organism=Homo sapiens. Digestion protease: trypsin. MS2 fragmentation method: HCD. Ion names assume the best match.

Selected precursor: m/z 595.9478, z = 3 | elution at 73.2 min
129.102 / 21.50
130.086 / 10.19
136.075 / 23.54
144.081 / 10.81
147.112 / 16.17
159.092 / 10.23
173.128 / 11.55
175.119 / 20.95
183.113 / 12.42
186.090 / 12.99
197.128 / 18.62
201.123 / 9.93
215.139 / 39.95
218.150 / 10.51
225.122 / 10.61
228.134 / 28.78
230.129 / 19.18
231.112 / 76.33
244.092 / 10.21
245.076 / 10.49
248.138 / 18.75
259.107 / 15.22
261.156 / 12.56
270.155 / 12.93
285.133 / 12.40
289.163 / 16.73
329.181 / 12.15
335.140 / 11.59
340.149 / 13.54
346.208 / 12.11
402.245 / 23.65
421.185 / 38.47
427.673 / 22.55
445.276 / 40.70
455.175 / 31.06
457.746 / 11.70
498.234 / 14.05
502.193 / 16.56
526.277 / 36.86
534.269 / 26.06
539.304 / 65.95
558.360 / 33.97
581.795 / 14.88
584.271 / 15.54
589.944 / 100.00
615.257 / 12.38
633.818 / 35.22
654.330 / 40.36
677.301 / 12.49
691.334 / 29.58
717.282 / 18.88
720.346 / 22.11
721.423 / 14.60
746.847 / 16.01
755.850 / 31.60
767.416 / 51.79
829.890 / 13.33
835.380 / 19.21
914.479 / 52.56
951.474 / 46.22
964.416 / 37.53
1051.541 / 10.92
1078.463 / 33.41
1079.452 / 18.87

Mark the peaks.
y1: 175.119
int. LN: 228.134
int. ED: 245.076
a2: 248.138
b2-NH3: 259.107
y4 2+: 270.155
int. HF: 285.133
y2: 289.163
y3: 402.245
b7-H2O 2+: 427.673
y7 2+: 457.746
b4-H2O: 502.193
y8 2+: 526.277
y4: 539.304
y9-NH3 2+: 581.795
precursor-H2O 3+: 589.944
b10-H2O 2+: 615.257
y10 2+: 633.818
y5: 654.330
y11 2+: 691.334
b6-H2O: 717.282
y12-H2O 2+: 746.847
y12 2+: 755.850
y6: 767.416
y7: 914.479
y8: 1051.541

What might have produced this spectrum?
QFEDSQHFIDHLNR
Posterior probability: 0.99
Alternatives: -

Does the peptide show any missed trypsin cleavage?
Missed cleavages: none.

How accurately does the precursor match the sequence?
theoretical_mz=595.9483; error=-0.8 ppm.

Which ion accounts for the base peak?
m/z 589.944 is due to precursor-H2O 3+, that is, the whole peptide after loss of water.

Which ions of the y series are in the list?
y1, y2, y3, y4, y5, y6, y7, y8, y10, y11 and y12.